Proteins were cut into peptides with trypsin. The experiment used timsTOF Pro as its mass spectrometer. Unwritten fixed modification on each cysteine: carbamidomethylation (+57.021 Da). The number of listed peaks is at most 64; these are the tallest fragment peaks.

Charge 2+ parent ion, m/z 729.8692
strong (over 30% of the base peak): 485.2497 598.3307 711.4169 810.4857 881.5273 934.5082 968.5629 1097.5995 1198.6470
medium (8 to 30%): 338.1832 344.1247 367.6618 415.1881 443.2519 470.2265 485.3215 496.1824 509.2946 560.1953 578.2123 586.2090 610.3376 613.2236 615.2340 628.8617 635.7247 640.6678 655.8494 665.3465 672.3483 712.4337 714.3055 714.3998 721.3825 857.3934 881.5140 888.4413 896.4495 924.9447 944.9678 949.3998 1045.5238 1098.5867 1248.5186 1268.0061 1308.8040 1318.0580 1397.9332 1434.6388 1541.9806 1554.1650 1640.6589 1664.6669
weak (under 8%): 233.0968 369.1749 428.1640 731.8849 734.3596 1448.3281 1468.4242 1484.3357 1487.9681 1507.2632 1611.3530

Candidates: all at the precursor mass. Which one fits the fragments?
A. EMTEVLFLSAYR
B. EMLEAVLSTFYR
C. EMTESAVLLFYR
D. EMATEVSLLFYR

(C)

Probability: 99%
Labelled peaks: 338.1832 -> y(2), 485.2497 -> y(3), 598.3307 -> y(4), 711.4169 -> y(5), 810.4857 -> y(6), 881.5273 -> y(7), 968.5629 -> y(8), 1097.5995 -> y(9), 1198.6470 -> y(10), 665.3465 -> y(11)^2, 578.2123 -> b(5), 344.1247 -> b(3)-H2O, 560.1953 -> b(5)-H2O, 233.0968 -> a(2)